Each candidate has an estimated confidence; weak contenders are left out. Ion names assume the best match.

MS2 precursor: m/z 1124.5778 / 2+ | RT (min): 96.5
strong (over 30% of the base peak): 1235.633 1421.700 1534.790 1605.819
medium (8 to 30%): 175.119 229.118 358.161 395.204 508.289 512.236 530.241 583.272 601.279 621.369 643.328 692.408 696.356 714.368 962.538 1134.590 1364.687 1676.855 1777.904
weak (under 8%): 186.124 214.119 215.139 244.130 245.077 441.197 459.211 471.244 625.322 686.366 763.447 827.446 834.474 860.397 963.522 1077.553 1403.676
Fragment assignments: 1421.700 -> y14; 1534.790 -> y15; 1235.633 -> y12; 1605.819 -> y16; 358.161 -> b3; 1134.590 -> y11; 508.289 -> y4; 714.368 -> b7; 1364.687 -> y13; 395.204 -> y3; 1777.904 -> y18; 962.538 -> y9; 1676.855 -> y17; 696.356 -> b7-H2O; 175.119 -> y1; 621.369 -> y5; 229.118 -> b2; 692.408 -> y6; 643.328 -> b6; 625.322 -> b6-H2O; 763.447 -> y7; 471.244 -> b4; 834.474 -> y8; 1403.676 -> y14-H2O; 245.077 -> int DE; 827.446 -> b8; 214.119 -> int AAA; 1077.553 -> y10; 244.130 -> int TAA; 459.211 -> int DEIT; 215.139 -> int IT
Best hit: LDEITAALGETGDQAAAILGYR
Estimated confidence: 0.99
Modifications: none | Calculated monoisotopic mass: 2247.1383 Da | Error: +1.2 ppm | Bond coverage: 19 of 21 | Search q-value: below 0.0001 | Protein: PCI domain-containing protein (Esi_0244_0005, D7FT21) | Residues: 29-50 | Precursor neutral mass: 2247.141 Da

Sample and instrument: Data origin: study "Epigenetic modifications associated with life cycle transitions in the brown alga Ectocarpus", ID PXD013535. The sample was obtained from Ectocarpus siliculosus. The enzyme used for digestion was trypsin. Fragmentation: HCD; instrument: Q Exactive HF-X.